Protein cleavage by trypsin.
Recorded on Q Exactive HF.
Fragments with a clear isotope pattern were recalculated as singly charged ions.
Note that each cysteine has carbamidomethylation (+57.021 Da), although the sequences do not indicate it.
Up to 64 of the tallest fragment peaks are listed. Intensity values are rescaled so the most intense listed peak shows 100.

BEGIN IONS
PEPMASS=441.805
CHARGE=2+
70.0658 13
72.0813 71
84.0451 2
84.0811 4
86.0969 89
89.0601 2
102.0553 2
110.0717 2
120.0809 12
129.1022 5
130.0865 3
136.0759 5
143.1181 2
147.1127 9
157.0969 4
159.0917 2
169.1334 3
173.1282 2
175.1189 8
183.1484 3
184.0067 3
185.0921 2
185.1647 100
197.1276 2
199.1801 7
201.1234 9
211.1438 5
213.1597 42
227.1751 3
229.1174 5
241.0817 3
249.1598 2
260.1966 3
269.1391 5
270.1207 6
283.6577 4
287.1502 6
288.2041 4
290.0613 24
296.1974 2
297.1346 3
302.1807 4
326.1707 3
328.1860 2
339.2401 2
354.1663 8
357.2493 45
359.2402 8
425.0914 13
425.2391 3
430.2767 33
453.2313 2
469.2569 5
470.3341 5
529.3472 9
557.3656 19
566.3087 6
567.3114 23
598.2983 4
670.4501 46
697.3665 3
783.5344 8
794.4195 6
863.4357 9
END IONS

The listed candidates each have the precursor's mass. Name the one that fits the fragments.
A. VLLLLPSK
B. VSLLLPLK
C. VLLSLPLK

Answer: C

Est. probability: 99%
Fragment matches:
185.16: a2
86.10: L/I immonium
72.08: V immonium
670.45: y6
357.25: y3
213.16: b2
557.37: y5
70.07: P immonium
147.11: y1
201.12: internal-LS
783.53: y7
199.18: internal-LL-CO
470.33: y4
129.10: y1-H2O
211.14: internal-LP
84.08: K-NH3 immonium
130.09: y1-NH3
183.15: internal-LP-CO
227.18: internal-LL
260.20: y2
173.13: internal-LS-CO
339.24: y3-H2O